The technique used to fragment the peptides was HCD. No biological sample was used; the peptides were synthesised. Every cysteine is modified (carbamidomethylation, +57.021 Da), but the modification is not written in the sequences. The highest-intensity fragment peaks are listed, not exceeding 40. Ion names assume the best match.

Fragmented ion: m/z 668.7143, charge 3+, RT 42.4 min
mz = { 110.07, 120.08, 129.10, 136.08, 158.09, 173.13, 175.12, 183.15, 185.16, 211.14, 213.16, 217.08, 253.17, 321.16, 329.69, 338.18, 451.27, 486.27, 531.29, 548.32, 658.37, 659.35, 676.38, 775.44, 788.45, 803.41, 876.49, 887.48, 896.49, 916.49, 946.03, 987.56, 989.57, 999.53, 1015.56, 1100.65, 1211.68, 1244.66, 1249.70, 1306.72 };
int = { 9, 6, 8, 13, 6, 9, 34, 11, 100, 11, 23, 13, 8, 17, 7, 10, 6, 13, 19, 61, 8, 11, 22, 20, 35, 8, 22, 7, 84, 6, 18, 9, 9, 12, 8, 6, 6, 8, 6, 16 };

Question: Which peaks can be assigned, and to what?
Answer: y1 = 175.12, y2 = 338.18, y3 = 451.27, y4 = 548.32, y5 = 676.38, y6 = 775.44, y7 = 876.49, y10 = 1249.70, y11 = 1306.72, y13 2+ = 788.45, y15 2+ = 896.49, y16 2+ = 946.03, b2 = 213.16, b9 = 1015.56, y1-NH3 = 158.09, y2-NH3 = 321.16, y4-NH3 = 531.29, y5-NH3 = 659.35, y15-H2O 2+ = 887.48, b11-H2O = 1211.68, a2 = 185.16, a9 = 987.56, int PL-CO = 183.15, int PL = 211.14, int SE = 217.08, int SEIR = 486.27, imm Y = 136.08

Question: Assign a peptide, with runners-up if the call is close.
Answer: IVSEIRGPYLTVQPLYR
Chance of being right: 99%

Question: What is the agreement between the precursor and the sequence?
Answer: That is an error of +0.3 ppm, since the calculated m/z is 668.7141.